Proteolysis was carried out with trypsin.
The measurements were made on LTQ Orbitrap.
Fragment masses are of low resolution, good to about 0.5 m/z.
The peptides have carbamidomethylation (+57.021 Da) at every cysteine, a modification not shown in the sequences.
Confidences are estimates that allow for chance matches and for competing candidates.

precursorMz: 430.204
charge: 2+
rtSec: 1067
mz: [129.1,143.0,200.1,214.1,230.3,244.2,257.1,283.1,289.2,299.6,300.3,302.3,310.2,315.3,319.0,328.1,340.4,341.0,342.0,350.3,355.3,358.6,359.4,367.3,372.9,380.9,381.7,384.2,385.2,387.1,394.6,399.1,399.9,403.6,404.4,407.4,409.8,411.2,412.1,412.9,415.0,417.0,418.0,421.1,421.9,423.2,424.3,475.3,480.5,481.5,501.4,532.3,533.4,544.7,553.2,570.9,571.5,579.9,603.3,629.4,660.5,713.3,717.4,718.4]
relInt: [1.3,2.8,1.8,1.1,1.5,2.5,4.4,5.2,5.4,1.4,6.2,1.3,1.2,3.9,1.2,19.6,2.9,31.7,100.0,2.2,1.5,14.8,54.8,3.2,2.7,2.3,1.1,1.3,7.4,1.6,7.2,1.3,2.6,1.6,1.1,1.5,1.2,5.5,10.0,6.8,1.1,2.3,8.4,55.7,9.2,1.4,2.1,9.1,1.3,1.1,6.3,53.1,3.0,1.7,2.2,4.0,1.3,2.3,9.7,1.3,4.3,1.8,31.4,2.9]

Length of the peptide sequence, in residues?
Its length is 11 residues.

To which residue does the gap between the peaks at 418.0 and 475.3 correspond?
gap=57.3; residue=glycine (G); residue mass=57.0

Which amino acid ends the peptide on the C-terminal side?
Arginine [R].

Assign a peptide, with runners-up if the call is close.
1) AAGGAGGEGGR - 99%

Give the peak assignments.
- y3, 289.2
- y4, 418.0
- y5, 475.3
- y6, 532.3
- y7, 603.3
- y8, 660.5
- y9, 717.4
- y9++, 359.4
- b2, 143.0
- b4, 257.1
- b5, 328.1
- b6, 385.2
- b6-H2O, 367.3
- b7-H2O, 424.3
- b8-H2O, 553.2
- p-H2O++, 421.1
- y6 isotope, 533.4
- y9 isotope, 718.4

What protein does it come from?
Major ampullate spidroin 3C variant 1 (MaSp3C1, A0A8X6USJ2), residues 1399 to 1409.

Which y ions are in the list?
y3, y4, y5, y6, y7, y8 and y9.

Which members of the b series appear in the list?
b2, b4, b5 and b6.